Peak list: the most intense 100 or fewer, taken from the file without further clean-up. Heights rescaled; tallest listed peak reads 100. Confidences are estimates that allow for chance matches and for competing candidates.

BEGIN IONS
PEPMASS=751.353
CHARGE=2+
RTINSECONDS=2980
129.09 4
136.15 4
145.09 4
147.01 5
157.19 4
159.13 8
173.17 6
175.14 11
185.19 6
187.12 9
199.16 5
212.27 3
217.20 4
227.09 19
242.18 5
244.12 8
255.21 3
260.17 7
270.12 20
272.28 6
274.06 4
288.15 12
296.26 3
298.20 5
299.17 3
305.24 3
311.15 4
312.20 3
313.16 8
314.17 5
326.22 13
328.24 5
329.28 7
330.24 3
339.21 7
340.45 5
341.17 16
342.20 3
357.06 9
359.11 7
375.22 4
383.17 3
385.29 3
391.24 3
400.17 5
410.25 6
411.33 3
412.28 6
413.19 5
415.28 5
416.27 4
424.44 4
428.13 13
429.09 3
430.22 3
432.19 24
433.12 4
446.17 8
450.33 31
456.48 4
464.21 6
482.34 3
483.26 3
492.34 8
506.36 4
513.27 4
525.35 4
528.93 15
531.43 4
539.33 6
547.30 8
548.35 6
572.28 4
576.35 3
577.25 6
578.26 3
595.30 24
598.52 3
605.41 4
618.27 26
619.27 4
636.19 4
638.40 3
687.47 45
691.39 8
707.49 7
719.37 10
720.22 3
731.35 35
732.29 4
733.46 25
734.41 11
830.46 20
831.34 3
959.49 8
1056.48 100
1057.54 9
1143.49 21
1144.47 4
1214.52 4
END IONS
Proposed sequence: ADTASPEVIADC[Carbamidomethyl]PR
Match confidence: 0.99
Mods: carbamidomethylation on C12
Calculated mass: 1500.6879 Da
Matched intensity: 48%
Bonds covered: 12 of 13
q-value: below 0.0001
Precursor neutral mass: 1500.691 Da
Residues whose order the peaks leave open: A1-D2
Ion assignments:
157.19	y1-18
159.13	a2
175.14	y1
187.12	b2
255.21	y2-17
260.17	a3
270.12	b3-18
272.28	y2
288.15	b3
341.17	b4-18
359.11	b4
428.13	b5-18
429.09	b5-18 isotope
432.19	y3
433.12	y3 isotope
446.17	b5
528.93	y9^2
547.30	y4
618.27	y5
619.27	y5 isotope
731.35	y6
732.29	y6 isotope
830.46	y7
831.34	y7 isotope
959.49	y8
1056.48	y9
1057.54	y9 isotope
1143.49	y10
1144.47	y10 isotope
1214.52	y11

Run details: Sample organism: Salmonella phage SPN3US. The protein sample was treated with trypsin for digestion. Instrument: Orbitrap Fusion Lumos. MS2 resolution: low (0.5 m/z tolerance).